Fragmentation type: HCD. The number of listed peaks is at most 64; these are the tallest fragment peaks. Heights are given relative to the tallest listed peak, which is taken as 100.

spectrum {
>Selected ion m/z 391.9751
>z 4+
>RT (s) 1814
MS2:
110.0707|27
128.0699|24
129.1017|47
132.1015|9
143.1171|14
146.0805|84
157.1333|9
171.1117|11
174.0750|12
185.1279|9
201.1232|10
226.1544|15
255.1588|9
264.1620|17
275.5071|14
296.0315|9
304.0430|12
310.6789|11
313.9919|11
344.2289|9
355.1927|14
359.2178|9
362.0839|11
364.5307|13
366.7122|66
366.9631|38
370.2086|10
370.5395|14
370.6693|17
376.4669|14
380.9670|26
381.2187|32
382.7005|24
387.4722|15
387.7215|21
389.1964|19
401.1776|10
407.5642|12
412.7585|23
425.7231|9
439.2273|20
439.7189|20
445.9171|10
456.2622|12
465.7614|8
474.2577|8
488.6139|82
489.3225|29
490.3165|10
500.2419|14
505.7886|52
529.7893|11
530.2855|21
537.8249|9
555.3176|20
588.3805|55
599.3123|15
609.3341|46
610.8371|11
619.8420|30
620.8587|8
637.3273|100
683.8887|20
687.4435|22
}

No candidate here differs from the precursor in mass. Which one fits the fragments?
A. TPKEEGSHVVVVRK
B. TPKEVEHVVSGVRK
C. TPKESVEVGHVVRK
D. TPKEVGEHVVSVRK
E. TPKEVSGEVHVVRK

Candidate D. A count of matched b and y ions gives 5 for A, 6 for B, 5 for C, 12 for D and 6 for E.

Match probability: 99%
Annotated peaks: 110.0707: H immonium, 129.1017: y1-H2O, 171.1117: a2, 275.5071: y7^3+, 344.2289: y6^2+, 366.7122: y13^4+, 366.9631: y13^4+ isotope, 387.4722: precursor-H2O^4+, 387.7215: precursor-NH3^4+, 412.7585: y7^2+, 439.7189: b8^2+, 456.2622: y12^3+, 488.6139: y13^3+, 505.7886: y9^2+, 529.7893: b10-H2O^2+, 530.2855: b10-NH3^2+, 555.3176: b5, 588.3805: y5, 610.8371: y11-H2O^2+, 619.8420: y11^2+, 683.8887: y12^2+, 687.4435: y6